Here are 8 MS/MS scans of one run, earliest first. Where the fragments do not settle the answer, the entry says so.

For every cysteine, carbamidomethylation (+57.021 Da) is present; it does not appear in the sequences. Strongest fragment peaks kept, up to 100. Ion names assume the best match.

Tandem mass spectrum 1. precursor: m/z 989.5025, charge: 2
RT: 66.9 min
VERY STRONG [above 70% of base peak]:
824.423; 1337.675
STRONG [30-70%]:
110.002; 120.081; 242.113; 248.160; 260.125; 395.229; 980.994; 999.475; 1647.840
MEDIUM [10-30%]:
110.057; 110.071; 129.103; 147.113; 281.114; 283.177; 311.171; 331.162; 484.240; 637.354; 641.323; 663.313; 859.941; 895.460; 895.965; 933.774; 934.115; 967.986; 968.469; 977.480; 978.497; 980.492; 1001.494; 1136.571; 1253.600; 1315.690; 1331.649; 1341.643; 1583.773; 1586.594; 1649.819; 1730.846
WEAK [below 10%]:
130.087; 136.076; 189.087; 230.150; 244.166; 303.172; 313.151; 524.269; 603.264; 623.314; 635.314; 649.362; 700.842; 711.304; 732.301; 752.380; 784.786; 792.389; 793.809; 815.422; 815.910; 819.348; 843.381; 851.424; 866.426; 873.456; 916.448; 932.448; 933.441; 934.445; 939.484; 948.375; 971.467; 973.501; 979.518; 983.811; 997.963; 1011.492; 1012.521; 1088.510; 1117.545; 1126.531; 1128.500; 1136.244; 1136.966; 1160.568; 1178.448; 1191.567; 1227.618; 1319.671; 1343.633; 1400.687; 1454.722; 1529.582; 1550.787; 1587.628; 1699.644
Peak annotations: none
Candidate sequences: unidentified

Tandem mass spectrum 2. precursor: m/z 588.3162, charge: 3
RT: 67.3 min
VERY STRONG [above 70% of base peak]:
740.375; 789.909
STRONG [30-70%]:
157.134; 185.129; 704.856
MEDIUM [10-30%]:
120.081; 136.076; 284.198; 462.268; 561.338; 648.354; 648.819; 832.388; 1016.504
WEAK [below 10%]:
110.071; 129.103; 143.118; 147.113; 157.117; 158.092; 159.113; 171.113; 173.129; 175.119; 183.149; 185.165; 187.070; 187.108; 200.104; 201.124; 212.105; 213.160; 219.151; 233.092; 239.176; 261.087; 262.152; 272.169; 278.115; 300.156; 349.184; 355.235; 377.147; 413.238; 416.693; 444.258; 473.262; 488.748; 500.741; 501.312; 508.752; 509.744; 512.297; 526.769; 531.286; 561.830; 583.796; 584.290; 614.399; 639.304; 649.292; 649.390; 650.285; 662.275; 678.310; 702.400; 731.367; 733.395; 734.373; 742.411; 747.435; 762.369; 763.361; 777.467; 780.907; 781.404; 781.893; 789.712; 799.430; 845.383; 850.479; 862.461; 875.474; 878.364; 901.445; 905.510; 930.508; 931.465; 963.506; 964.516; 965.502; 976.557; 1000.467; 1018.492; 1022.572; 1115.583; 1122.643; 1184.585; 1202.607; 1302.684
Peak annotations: {"175.119": "y1", "262.152": "y2", "349.184": "y3", "462.268": "y4", "561.338": "y5", "747.435": "y7", "526.769": "y10++", "583.796": "y11++", "704.856": "y13++", "740.375": "y14++", "789.909": "y15++", "185.129": "b2", "284.198": "b3", "355.235": "b4", "1016.504": "b10", "1115.583": "b11", "1202.607": "b12", "158.092": "y1-NH3", "444.258": "y4-H2O", "272.169": "y5-H2O++", "639.304": "y12-H2O++", "731.367": "y14-H2O++", "780.907": "y15-H2O++", "781.404": "y15-NH3++", "862.461": "b9-NH3", "1184.585": "b12-H2O", "157.134": "a2", "143.118": "internal-VA-CO", "159.113": "internal-VS-CO", "171.113": "internal-VA", "173.129": "internal-IS-CO", "185.165": "internal-IV-CO", "187.108": "internal-VS", "201.124": "internal-IS", "212.105": "internal-NP", "213.160": "internal-IV", "413.238": "internal-VAIE"}
Candidate sequences:
  AIVAIENPADVSVISSR + a sodium ion in place of a proton (+21.982 Da) (site open) (confidence 90%)

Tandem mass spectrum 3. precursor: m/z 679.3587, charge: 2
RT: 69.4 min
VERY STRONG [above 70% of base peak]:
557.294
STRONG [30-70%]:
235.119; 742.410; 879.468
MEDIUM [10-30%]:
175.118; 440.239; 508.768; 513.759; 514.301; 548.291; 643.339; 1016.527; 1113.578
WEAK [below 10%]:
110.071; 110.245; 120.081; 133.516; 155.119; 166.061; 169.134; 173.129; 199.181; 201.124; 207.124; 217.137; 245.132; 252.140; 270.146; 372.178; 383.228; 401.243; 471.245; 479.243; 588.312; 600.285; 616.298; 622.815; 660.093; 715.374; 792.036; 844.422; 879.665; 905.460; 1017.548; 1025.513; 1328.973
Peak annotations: {"175.118": "y1", "514.301": "y4", "643.339": "y5", "742.410": "y6", "879.468": "y7", "440.239": "y7++", "1016.527": "y8", "508.768": "y8++", "1113.578": "y9", "557.294": "y9++", "622.815": "y10++", "245.132": "b2", "479.243": "b4", "616.298": "b5", "715.374": "b6", "844.422": "b7", "548.291": "y9-H2O++", "217.137": "a2", "588.312": "a5", "207.124": "internal-PH-CO", "235.119": "internal-PH", "372.178": "internal-PHH", "471.245": "internal-PHHV", "600.285": "internal-PHHVE", "110.071": "immonium H"}
Candidate sequences:
  LMPHHVEPLER (confidence 99%)

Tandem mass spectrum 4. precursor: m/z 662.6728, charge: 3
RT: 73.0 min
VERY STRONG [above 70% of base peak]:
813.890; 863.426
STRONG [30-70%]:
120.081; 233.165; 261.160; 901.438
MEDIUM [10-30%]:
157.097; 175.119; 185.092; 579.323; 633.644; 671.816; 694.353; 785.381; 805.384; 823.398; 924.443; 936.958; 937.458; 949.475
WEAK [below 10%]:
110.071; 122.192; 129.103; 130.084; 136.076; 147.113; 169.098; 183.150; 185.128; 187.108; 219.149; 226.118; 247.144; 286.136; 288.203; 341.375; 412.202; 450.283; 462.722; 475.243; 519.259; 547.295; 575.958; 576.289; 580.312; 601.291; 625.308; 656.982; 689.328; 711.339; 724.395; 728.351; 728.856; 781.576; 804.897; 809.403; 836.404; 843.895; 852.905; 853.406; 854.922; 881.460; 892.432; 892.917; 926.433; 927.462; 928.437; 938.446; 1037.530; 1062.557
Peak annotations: {"175.119": "y1", "450.283": "y3", "579.323": "y4", "694.353": "y5", "823.398": "y6", "412.202": "y6++", "924.443": "y7", "462.722": "y7++", "1037.530": "y8", "519.259": "y8++", "671.816": "y11++", "728.351": "y12++", "785.381": "y13++", "813.890": "y14++", "863.426": "y15++", "936.958": "y16++", "261.160": "b2", "949.475": "b9", "1062.557": "b10", "805.384": "y6-H2O", "854.922": "y15-NH3++", "928.437": "y16-NH3++", "724.395": "b7-NH3", "233.165": "a2", "129.103": "internal-VG-CO", "157.097": "internal-VG", "169.098": "internal-PA", "219.149": "internal-FV-CO", "247.144": "internal-FV", "120.081": "immonium F", "728.856": "y12++ isotope", "937.458": "y16++ isotope"}
Candidate sequences:
  LFVGNLPADITEDEFKR, carrying a sodium ion in place of a proton (+21.982 Da) at an undetermined site (confidence 90%)

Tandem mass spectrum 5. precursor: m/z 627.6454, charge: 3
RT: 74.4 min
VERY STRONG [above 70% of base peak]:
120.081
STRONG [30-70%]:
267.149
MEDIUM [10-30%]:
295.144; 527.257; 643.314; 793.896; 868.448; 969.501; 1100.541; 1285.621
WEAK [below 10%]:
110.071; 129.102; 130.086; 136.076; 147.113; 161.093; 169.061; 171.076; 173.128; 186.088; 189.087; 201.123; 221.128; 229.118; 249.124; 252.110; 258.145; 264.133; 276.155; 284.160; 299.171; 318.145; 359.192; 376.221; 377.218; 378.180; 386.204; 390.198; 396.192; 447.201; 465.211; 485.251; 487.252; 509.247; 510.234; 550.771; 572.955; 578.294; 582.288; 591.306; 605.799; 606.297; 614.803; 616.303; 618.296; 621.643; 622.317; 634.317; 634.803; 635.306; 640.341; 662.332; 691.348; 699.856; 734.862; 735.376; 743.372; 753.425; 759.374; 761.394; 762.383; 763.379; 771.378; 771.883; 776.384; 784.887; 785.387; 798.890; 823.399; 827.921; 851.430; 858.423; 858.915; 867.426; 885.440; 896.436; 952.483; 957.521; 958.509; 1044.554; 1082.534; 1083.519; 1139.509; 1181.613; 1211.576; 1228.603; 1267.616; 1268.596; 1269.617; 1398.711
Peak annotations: {"147.113": "y1", "276.155": "y2", "390.198": "y3", "527.257": "y4", "264.133": "y4++", "640.341": "y5", "753.425": "y6", "377.218": "y6++", "868.448": "y7", "969.501": "y8", "485.251": "y8++", "1100.541": "y9", "550.771": "y9++", "1228.603": "y10", "614.803": "y10++", "1285.621": "y11", "643.314": "y11++", "1398.711": "y12", "699.856": "y12++", "743.372": "y13++", "793.896": "y14++", "867.426": "y15++", "295.144": "b2", "396.192": "b3", "129.102": "y1-H2O", "130.086": "y1-NH3", "258.145": "y2-H2O", "509.247": "y4-H2O", "510.234": "y4-NH3", "851.430": "y7-NH3", "1082.534": "y9-H2O", "1083.519": "y9-NH3", "1211.576": "y10-NH3", "605.799": "y10-H2O++", "1267.616": "y11-H2O", "1268.596": "y11-NH3", "634.803": "y11-NH3++", "691.348": "y12-NH3++", "734.862": "y13-NH3++", "784.887": "y14-H2O++", "785.387": "y14-NH3++", "858.423": "y15-H2O++", "378.180": "b3-H2O", "465.211": "b4-H2O", "578.294": "b5-H2O", "763.379": "b7-H2O", "267.149": "a2", "621.643": "prec-H2O+++", "161.093": "internal-TS-CO", "171.076": "internal-TS-H2O", "173.128": "internal-SI-CO", "186.088": "internal-GQ", "189.087": "internal-TS", "201.123": "internal-SI", "221.128": "internal-FT-CO", "229.118": "internal-DL", "249.124": "internal-FT", "252.110": "internal-HN", "299.171": "internal-IGQ", "359.192": "internal-TSIG", "386.204": "internal-SIGQ", "110.071": "immonium H", "120.081": "immonium F", "635.306": "y11-NH3++ isotope"}
Candidate sequences:
  FFTSIGQMTDLIHNEK (confidence 99%)

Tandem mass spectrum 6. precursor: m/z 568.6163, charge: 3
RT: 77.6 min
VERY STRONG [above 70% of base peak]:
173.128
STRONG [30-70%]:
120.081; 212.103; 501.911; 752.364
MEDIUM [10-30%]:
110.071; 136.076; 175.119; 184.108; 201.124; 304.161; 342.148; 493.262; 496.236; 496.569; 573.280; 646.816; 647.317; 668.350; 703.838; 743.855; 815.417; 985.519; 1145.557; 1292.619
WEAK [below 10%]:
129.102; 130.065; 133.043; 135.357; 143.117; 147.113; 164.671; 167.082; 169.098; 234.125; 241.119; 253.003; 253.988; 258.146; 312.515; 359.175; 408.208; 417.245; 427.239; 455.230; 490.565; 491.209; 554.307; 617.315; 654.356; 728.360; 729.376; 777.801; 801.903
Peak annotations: {"175.119": "y1", "304.161": "y2", "417.245": "y3", "554.307": "y4", "668.350": "y5", "815.417": "y6", "408.208": "y6++", "985.519": "y8", "493.262": "y8++", "1145.557": "y9", "573.280": "y9++", "1292.619": "y10", "646.816": "y10++", "703.838": "y11++", "752.364": "y12++", "501.911": "y12+++", "201.124": "b2", "743.855": "y12-NH3++", "173.128": "a2", "184.108": "internal-PN-CO", "212.103": "internal-PN", "359.175": "internal-PNF", "110.071": "immonium H", "120.081": "immonium F", "133.043": "immonium C(cam)", "647.317": "y10++ isotope"}
Candidate sequences:
  SLPNFCGIFNHLER (confidence 99%)

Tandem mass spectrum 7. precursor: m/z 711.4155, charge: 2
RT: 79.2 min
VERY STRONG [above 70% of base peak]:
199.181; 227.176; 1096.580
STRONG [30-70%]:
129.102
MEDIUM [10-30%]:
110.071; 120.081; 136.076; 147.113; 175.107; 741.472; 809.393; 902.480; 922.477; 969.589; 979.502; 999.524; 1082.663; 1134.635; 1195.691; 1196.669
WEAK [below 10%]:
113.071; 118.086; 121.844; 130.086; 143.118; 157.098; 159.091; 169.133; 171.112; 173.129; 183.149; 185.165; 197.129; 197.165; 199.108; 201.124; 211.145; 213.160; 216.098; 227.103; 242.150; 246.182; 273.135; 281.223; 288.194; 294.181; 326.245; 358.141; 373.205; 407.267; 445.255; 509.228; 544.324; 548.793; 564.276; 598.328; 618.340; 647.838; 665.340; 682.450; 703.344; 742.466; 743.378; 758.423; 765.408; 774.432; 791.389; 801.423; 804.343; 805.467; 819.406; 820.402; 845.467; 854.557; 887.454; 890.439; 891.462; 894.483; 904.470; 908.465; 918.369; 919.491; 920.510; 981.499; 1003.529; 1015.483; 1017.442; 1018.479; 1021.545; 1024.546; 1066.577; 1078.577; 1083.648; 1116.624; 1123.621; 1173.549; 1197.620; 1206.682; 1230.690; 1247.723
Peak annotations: {"118.086": "y1", "175.107": "y2", "288.194": "y3", "765.408": "y8", "902.480": "y9", "999.524": "y10", "1096.580": "y11", "548.793": "y11++", "598.328": "y12++", "227.176": "b2", "326.245": "b3", "1134.635": "b11", "1247.723": "b12", "157.098": "y2-H2O", "1078.577": "y11-H2O", "1116.624": "b11-H2O", "199.181": "a2", "143.118": "internal-LG-CO", "169.133": "internal-VP-CO", "171.112": "internal-LG", "173.129": "internal-SI-CO", "185.165": "internal-IV-CO", "197.129": "internal-VP", "201.124": "internal-SI", "213.160": "internal-IV", "294.181": "internal-VPP", "407.267": "internal-IVPP", "445.255": "internal-PPHL", "665.340": "internal-PPHLGY", "110.071": "immonium H", "136.076": "immonium Y"}
Candidate sequences:
  LIVPPHLGYGSIGV (confidence 99%)

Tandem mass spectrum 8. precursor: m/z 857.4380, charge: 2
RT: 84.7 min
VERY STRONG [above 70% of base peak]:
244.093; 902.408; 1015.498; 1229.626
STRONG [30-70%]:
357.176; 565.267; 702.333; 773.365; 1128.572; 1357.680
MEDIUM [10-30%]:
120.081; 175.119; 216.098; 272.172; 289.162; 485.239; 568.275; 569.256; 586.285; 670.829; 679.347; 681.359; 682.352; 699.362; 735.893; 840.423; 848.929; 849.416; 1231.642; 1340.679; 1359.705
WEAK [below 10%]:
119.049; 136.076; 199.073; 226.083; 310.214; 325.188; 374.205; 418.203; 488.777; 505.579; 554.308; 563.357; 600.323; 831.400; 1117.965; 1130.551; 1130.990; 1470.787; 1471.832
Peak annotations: {"175.119": "y1", "289.162": "y2", "418.203": "y3", "565.267": "y4", "702.333": "y5", "773.365": "y6", "902.408": "y7", "1015.498": "y8", "1128.572": "y9", "1229.626": "y10", "1357.680": "y11", "679.347": "y11++", "1470.787": "y12", "735.893": "y12++", "244.093": "b2", "357.176": "b3", "485.239": "b4", "586.285": "b5", "699.362": "b6", "1340.679": "y11-NH3", "670.829": "y11-NH3++", "226.083": "b2-H2O", "568.275": "b5-H2O", "569.256": "b5-NH3", "681.359": "b6-H2O", "682.352": "b6-NH3", "216.098": "a2", "848.929": "prec-NH3++", "120.081": "immonium F"}
Candidate sequences:
  NELQTLIEAHFENR (confidence 99%)

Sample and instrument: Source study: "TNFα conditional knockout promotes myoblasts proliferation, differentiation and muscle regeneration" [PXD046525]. The sample was obtained from Mus musculus. Protease: trypsin. Data were collected with HCD fragmentation on Orbitrap Exploris 480.